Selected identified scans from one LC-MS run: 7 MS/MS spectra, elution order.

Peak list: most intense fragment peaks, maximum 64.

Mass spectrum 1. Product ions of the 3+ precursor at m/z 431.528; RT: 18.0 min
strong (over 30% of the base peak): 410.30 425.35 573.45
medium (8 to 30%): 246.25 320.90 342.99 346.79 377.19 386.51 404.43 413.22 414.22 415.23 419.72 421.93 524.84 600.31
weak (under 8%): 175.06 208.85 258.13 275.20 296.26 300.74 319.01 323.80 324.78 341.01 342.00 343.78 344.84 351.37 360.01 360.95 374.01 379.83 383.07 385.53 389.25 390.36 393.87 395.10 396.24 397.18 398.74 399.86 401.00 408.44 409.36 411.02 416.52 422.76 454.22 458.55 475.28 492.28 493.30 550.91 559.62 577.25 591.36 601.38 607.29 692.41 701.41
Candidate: M(ox)PVRGEDDMAR
Certainty: highly likely, 95%
Also possible: none close
Monoisotopic mass: 1291.5649 Da; Share of listed intensity explained: 29%; Cleavages seen: 6 of 10; Species: Mycobacterium tuberculosis
Labelled peaks: 175.06 (y1), 246.25 (y2), 377.19 (y3), 425.35 (prec-H2O+++), 492.28 (y4), 493.30 (y4 iso1), 573.45 (y10++), 607.29 (y5)

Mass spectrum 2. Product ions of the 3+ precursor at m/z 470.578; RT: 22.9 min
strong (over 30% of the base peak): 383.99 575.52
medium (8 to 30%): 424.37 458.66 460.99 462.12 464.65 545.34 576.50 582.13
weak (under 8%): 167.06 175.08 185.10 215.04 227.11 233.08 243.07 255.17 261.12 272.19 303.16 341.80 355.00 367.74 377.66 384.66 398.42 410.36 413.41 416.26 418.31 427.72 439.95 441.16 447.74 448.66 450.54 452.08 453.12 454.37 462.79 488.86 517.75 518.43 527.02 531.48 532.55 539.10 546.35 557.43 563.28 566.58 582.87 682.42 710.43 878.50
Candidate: EMPEKLHELQR
Certainty: almost certain, 99%
Also possible: none close
Monoisotopic mass: 1408.7133 Da; Share of listed intensity explained: 60%; Cleavages seen: 7 of 10; Species: Mycobacterium tuberculosis
Labelled peaks: 175.08 (y1), 233.08 (a2), 243.07 (b2-H2O), 261.12 (b2), 303.16 (y2), 341.80 (y5++), 383.99 (y9+++), 416.26 (y3), 424.37 (b7-H2O++), 464.65 (prec-H2O+++), 527.02 (y8++), 545.34 (y4), 546.35 (y4 iso1), 575.52 (y9++)

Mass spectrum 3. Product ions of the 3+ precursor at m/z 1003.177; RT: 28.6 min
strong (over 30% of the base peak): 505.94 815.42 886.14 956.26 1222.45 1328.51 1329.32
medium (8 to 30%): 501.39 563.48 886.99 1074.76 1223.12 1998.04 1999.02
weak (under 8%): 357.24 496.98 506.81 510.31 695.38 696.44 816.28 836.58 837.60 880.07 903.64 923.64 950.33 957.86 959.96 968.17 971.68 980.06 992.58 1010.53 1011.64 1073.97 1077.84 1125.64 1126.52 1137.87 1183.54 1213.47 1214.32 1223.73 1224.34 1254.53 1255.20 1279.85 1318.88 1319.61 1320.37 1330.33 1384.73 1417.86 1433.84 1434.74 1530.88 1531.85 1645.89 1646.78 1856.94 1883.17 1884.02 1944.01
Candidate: AAPIPDPAKPDELAVAGPGDDPAEPDGIRR
Certainty: highly likely, 90%
Also possible: none close
Monoisotopic mass: 3006.5047 Da; Share of listed intensity explained: 69%; Cleavages seen: 12 of 29; Species: Mycobacterium tuberculosis
Labelled peaks: 357.24 (y6++), 501.39 (y4), 505.94 (y9++), 563.48 (y10++), 695.38 (y6-H2O), 815.42 (y24+++), 886.14 (y26+++), 903.64 (y18++), 923.64 (y27+++), 956.26 (y28+++), 968.17 (y19++), 992.58 (y9-H2O), 1010.53 (y9), 1011.64 (y9 iso1), 1073.97 (y21++), 1125.64 (y10), 1126.52 (y10 iso1), 1222.45 (y24++), 1279.85 (y25++), 1328.51 (y26++), 1883.17 (b20), 1884.02 (b20 iso1), 1998.04 (b21), 1999.02 (b21 iso1)

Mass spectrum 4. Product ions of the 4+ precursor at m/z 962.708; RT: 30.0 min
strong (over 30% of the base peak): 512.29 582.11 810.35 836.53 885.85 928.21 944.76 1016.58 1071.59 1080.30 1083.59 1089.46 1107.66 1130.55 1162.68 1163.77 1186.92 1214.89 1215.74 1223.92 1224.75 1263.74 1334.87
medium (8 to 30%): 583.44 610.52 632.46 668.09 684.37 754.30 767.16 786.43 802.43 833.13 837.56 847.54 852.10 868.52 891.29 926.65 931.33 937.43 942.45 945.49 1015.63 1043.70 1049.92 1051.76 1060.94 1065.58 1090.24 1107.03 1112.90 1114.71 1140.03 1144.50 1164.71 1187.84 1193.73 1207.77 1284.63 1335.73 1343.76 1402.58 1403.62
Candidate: (ac)-TEPAAATTTNASDEPATGAEQAVDTAATPQTPEPQPIR
Certainty: highly likely, 90%
Also possible: none close
Monoisotopic mass: 3846.8032 Da; Share of listed intensity explained: 43%; Cleavages seen: 14 of 37
Labelled peaks: 512.29 (b5), 582.11 (y10++), 583.44 (b6), 610.52 (y5), 632.46 (y11++), 668.09 (y12++), 684.37 (b7), 836.53 (y7), 837.56 (y7 iso1), 868.52 (b9-H2O), 937.43 (y8), 1051.76 (y20-H2O++), 1060.94 (y20++), 1065.58 (y9), 1071.59 (b11), 1089.46 (y21++), 1162.68 (y10), 1163.77 (y10 iso1), 1223.92 (y24++), 1263.74 (y11), 1334.87 (y12 or b28-H2O++), 1343.76 (b28++), 1402.58 (b14), 1403.62 (b14 iso1)

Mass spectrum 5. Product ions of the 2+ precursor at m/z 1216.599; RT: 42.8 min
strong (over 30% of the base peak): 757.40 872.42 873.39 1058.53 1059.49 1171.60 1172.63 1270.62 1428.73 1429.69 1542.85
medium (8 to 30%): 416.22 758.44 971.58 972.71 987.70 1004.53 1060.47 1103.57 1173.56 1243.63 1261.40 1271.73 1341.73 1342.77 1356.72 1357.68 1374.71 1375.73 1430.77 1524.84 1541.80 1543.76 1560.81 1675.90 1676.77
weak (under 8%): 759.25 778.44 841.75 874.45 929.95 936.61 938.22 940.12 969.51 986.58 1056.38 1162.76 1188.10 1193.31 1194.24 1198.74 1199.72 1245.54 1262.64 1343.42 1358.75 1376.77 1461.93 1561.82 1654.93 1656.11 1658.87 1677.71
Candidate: FADDNGSALLSAVLSVDPEDLGAR
Certainty: highly likely, 90%
Also possible: none close
Monoisotopic mass: 2431.1867 Da; Share of listed intensity explained: 83%; Cleavages seen: 11 of 23; Species: Mycobacterium tuberculosis
Labelled peaks: 416.22 (y4), 757.40 (y7), 758.44 (y7 iso1), 778.44 (b8), 872.42 (y8), 873.39 (y8 iso1), 971.58 (y9), 972.71 (y9 iso1), 986.58 (b10-H2O), 1004.53 (b10), 1058.53 (y10), 1059.49 (y10 iso1), 1171.60 (y11), 1172.63 (y11 iso1), 1243.63 (b13-H2O), 1270.62 (y12), 1271.73 (y12 iso1), 1341.73 (y13), 1342.77 (y13 iso1), 1356.72 (b14-H2O), 1357.68 (b14-NH3), 1358.75 (b14-NH3 iso1), 1374.71 (b14), 1375.73 (b14 iso1), 1428.73 (y14), 1429.69 (y14 iso1), 1461.93 (b15), 1524.84 (y15-NH3), 1541.80 (y15), 1542.85 (b16-H2O), 1560.81 (b16), 1561.82 (b16 iso1), 1654.93 (y16), 1656.11 (y16 iso1), 1658.87 (b17-NH3), 1675.90 (b17), 1676.77 (b17 iso1)

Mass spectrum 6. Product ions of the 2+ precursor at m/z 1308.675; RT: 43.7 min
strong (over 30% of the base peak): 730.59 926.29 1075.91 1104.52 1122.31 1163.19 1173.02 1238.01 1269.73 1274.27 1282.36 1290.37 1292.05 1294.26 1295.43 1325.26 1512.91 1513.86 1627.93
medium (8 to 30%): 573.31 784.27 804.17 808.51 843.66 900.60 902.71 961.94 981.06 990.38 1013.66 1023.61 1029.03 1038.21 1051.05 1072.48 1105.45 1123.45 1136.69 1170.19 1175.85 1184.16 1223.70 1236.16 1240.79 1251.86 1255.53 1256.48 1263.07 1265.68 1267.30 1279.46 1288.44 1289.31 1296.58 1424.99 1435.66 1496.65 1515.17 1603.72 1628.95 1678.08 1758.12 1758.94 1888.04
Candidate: KLDTDTWEDGTNGGLLGITDLLLR
Certainty: highly likely, 90%
Also possible: none close
Monoisotopic mass: 2615.3443 Da; Share of listed intensity explained: 26%; Cleavages seen: 8 of 23; Species: Mycobacterium tuberculosis
Labelled peaks: 573.31 (b5), 730.59 (y6), 843.66 (y7), 900.60 (y8), 1013.66 (y9), 1104.52 (b9), 1105.45 (b9 iso1), 1240.79 (y12), 1512.91 (y15), 1513.86 (y15 iso1), 1603.72 (b15), 1627.93 (y16), 1628.95 (y16 iso1)

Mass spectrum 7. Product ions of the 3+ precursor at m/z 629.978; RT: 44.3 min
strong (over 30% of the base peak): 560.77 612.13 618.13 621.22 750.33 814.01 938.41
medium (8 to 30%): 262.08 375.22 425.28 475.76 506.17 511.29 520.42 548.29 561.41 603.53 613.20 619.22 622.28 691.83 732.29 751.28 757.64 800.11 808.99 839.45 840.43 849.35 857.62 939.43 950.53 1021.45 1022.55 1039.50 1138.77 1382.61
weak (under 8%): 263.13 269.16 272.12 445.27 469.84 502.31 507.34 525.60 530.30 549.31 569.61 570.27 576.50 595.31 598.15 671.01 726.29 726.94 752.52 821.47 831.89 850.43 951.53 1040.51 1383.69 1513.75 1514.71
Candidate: TGLFEAGYVTVEDMLSR
Certainty: almost certain, 99%
Also possible: none close
Monoisotopic mass: 1886.9084 Da; Share of listed intensity explained: 76%; Cleavages seen: 11 of 16
Labelled peaks: 262.08 (y2), 272.12 (b3), 375.22 (y3), 425.28 (y7++), 469.84 (b9++), 475.76 (y8++), 506.17 (y4), 507.34 (y4 iso1), 511.29 (b10-H2O++), 520.42 (b10++), 530.30 (b5-H2O), 548.29 (b5), 549.31 (b5 iso1), 560.77 (b11-H2O++), 570.27 (b11++), 621.22 (y5), 622.28 (y5 iso1), 671.01 (y12++), 691.83 (b13++), 726.29 (y13-H2O++), 732.29 (y6-H2O), 750.33 (y6), 751.28 (y6 iso1), 757.64 (b14++), 808.99 (y14++), 814.01 (b15++), 839.45 (b8), 840.43 (b8 iso1), 849.35 (y7), 850.43 (y7 iso1), 857.62 (b16++), 938.41 (b9), 939.43 (b9 iso1), 950.53 (y8), 951.53 (y8 iso1), 1021.45 (b10-H2O), 1022.55 (b10-H2O iso1), 1039.50 (b10), 1040.51 (b10 iso1), 1382.61 (b13), 1383.69 (b13 iso1), 1513.75 (b14), 1514.71 (b14 iso1)

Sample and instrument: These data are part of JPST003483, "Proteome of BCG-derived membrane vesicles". organism=Mycobacterium tuberculosis variant bovis BCG. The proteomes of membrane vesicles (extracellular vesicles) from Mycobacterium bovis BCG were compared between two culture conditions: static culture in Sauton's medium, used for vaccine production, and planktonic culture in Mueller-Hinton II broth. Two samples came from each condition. Sample conditions: strain: BCG; material: membrane vesicles; extract: SDS-PAGE in-gel tryptic digest. Proteolysis: trypsin. The instrument was LTQ Orbitrap Velos Pro. Expect fragment mass errors of up to 0.5 m/z.